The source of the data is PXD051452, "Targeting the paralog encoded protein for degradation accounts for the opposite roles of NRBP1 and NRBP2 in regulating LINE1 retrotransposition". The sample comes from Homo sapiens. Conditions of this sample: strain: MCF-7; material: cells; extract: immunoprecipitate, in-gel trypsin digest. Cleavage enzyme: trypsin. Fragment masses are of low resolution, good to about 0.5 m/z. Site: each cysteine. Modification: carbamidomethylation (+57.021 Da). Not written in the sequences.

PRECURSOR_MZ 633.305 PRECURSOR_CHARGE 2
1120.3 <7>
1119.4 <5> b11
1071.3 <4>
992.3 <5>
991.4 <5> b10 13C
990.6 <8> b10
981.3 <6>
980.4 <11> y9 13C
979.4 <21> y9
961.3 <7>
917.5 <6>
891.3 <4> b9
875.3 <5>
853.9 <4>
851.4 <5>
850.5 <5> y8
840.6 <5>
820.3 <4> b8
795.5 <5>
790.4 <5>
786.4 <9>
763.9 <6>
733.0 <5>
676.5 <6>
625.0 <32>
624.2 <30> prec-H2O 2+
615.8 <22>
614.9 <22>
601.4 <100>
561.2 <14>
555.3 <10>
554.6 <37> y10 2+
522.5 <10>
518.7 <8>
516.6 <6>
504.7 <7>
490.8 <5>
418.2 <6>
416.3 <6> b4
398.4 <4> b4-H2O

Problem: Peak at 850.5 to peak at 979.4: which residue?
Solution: The spacing of 128.9 matches glutamate (E), whose residue mass is 129.0.

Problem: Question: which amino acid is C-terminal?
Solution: Lysine (K)

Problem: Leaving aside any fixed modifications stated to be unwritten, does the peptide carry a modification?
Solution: Yes (oxidation on M6).

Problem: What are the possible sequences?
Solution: ASKEGM(ox)EAAVEK
Estimated confidence: confident, 99%

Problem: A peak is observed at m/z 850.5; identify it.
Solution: The peak at m/z 850.5 belongs to y8, i.e. the last 8 residues (GMEAAVEK), charge 1+.